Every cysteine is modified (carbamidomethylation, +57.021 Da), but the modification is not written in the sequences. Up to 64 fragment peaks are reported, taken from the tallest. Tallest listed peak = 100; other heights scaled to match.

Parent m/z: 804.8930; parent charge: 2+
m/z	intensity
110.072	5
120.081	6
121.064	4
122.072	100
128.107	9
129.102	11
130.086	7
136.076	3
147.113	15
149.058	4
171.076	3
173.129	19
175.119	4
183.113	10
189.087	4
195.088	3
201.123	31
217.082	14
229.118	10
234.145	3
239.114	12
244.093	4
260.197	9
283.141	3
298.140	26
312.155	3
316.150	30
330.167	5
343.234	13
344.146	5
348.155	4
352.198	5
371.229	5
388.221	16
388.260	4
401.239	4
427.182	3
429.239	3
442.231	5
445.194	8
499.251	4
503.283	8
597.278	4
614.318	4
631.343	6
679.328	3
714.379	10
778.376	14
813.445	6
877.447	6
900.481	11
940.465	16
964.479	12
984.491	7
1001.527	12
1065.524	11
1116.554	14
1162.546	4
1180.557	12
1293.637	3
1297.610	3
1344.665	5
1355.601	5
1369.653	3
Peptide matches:
1) VTDLDTSVM[Oxidation]QDQLK (99%)
Theoretical neutral mass: 1607.7713 Da | Precursor error: +0.1 ppm | Intensity explained: 54% | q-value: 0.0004
Interpreted peaks:
b2: 201.12
b3: 316.15
b3-H2O: 298.14
a2: 173.13
y1: 147.11
y10-CH4SO: 1116.55
y6: 778.38
y9-CH4SO: 1001.53
y10: 1180.56
y8: 964.48
y9: 1065.52
y8-CH4SO: 900.48
y1-H2O: 129.10
b2-H2O: 183.11
y6-CH4SO: 714.38
y2: 260.20
internal TDLD: 445.19
y4: 503.28
y1-NH3: 130.09
y7-CH4SO: 813.45
y5: 631.34
y7: 877.45
internal TDL: 330.17
y12-CH4SO: 1344.67
internal DLD: 344.15
y3-NH3: 371.23
y3: 388.26
y5-NH3: 614.32
y10-H2O: 1162.55
a4: 401.24
internal TDL-H2O: 312.16
y11: 1293.64
b4: 429.24

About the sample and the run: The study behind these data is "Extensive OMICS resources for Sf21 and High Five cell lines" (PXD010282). Organisms in this study: Spodoptera frugiperda and Trichoplusia ni. Sample details: strain: Sf21; material: cells; extract: tryptic peptides, high pH reversed-phase prefractionated; method: MaxQuant Andromeda peak list, HCD FTMS. Digestion protease: trypsin. Fragment peaks have been charge-reduced to 1+ wherever their charge could be determined.